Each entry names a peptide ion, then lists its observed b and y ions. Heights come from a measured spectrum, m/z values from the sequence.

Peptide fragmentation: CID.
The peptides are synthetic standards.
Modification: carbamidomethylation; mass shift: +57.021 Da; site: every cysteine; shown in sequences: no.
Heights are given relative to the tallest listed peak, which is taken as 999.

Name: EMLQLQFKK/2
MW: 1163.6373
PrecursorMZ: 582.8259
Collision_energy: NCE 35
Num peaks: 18
261.090 247 b2
275.208 148 y2
374.174 88 b3
396.242 72 y6++
422.276 433 y3
452.784 999 y7++
502.233 85 b4
509.773 17 b8++
518.305 735 y8++
550.335 627 y4
615.317 111 b5
663.419 961 y5
743.376 118 b6
791.477 739 y6
890.444 189 b7
904.561 759 y7
1018.539 215 b8
1035.602 23 y8

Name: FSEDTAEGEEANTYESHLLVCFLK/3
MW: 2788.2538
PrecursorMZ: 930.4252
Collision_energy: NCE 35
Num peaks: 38
260.197 2 y2
284.152 2 y4++
364.150 11 b3
390.228 2 y6++
407.265 9 y3
479.177 44 b4
515.299 8 y8++
558.815 7 y9++
567.296 36 y4
580.225 38 b5
623.337 17 y10++
651.262 57 b6
666.364 21 y5
704.868 9 y11++
755.392 42 y12++
779.448 29 y6
780.305 92 b7
812.414 78 y13++
837.326 21 b8
892.532 29 y7
949.372 9 b17++
966.369 22 b9
1005.914 999 b18++
1029.591 13 y8
1062.456 64 b19++
1095.411 22 b10
1111.990 3 b20++
1116.623 30 y9
1166.448 10 b11
1245.666 13 y10
1280.491 19 b12
1322.081 57 b23++
1408.729 7 y11
1509.777 7 y12
1544.602 3 b14
1623.820 2 y13
1673.645 2 b15
1694.857 2 y14

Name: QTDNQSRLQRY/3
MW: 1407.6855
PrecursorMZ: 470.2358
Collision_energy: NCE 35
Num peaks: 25
182.081 44 y1
230.114 53 b2
233.624 4 y3++
290.166 27 y4++
338.182 50 y2
345.140 8 b3
368.217 247 y5++
411.733 999 y6++
415.691 23 b7++
466.241 16 y3
472.233 2 b8++
475.762 284 y7++
532.783 882 y8++
536.263 15 b9++
579.325 177 y4
590.297 406 y9++
614.313 117 b10++
640.821 103 y10++
674.274 2 b6
735.426 2 y5
822.458 1 y6
830.375 1 b7
943.459 1 b8
1064.560 1 y8
1071.518 1 b9

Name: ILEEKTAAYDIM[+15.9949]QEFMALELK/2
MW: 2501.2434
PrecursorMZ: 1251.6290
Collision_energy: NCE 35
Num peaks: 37
356.218 48 b3
389.239 155 y3
485.261 236 b4
502.324 140 y4
573.361 163 y5
613.356 326 b5
624.330 61 b11++
628.307 53 y10++
704.401 321 y6
714.403 179 b6
742.362 82 y12++
785.440 251 b7
826.398 331 b14++
851.470 465 y7
856.477 838 b8
859.412 298 y14++
945.455 175 y16++
965.452 261 b16++
980.512 263 y8
1009.502 559 y17++
1019.541 740 b9
1057.513 451 b18++
1074.024 380 y18++
1108.571 116 y9
1134.568 999 b10
1138.545 256 y19++
1178.576 485 b20++
1368.690 899 y11
1394.687 91 b12
1483.717 764 y12
1522.746 118 b13
1646.780 800 y13
1717.818 940 y14
1788.855 781 y15
1798.857 55 b15
1889.902 766 y16
1929.897 157 b16

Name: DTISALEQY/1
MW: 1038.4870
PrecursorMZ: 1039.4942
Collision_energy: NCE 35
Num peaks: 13
310.140 39 y2
330.166 8 b3
417.198 14 b4
439.182 57 y3
488.235 109 b5
552.266 139 y4
601.319 572 b6
623.304 92 y5
710.336 303 y6
730.362 999 b7
823.420 135 y7
858.420 908 b8
924.467 10 y8

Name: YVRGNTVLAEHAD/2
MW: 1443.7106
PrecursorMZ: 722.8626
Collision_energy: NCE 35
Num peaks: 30
205.082 3 y2
263.139 4 b2
328.156 1 y6++
342.141 136 y3
346.180 7 b6++
377.690 10 y7++
419.240 68 b3
452.256 6 b8++
471.183 74 y4
476.262 32 b4
485.235 11 y9++
487.775 55 b9++
542.221 98 y5
552.296 19 b10++
590.305 169 b5
620.825 581 b11++
641.331 60 y12++
655.305 196 y6
656.344 999 b12++
691.352 97 b6
754.373 11 y7
790.421 115 b7
855.421 34 y8
903.505 177 b8
969.464 12 y9
974.542 272 b9
1026.485 21 y10
1103.584 550 b10
1182.586 27 y11
1240.643 11 b11

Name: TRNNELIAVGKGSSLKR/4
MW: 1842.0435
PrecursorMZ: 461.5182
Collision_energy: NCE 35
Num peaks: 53
129.582 1 b2++
168.448 1 y4+++
175.119 29 y1
197.459 3 y5+++
208.653 2 y3++
243.625 13 b4++
252.169 3 y4++
258.156 12 b2
259.164 4 y7+++
278.171 6 y8+++
295.685 7 y5++
303.214 7 y2
308.146 122 b5++
311.194 54 y9+++
324.195 31 y6++
334.873 175 y10+++
364.688 131 b6++
372.568 297 y11+++
388.243 47 y7++
399.563 7 b11+++
410.263 74 y12+++
416.298 8 y3
416.754 239 y8++
418.570 5 b12+++
421.230 57 b7++
453.277 82 y13+++
466.288 64 y9++
476.592 2 b14+++
486.242 36 b4
501.806 999 y10++
506.283 13 b9++
514.286 7 b15+++
529.306 8 y15+++
558.348 720 y11++
581.339 14 y16+++
590.362 18 y5
615.284 517 b5
627.352 7 b12++
647.383 100 y6
679.412 3 y13++
714.384 5 b14++
728.369 336 b6
736.433 1 y14++
770.926 1 b15++
775.478 5 y7
793.455 1 y15++
832.500 14 y8
834.973 1 b16++
841.453 43 b7
912.490 23 b8
931.568 2 y9
1011.558 3 b9
1068.580 1 b10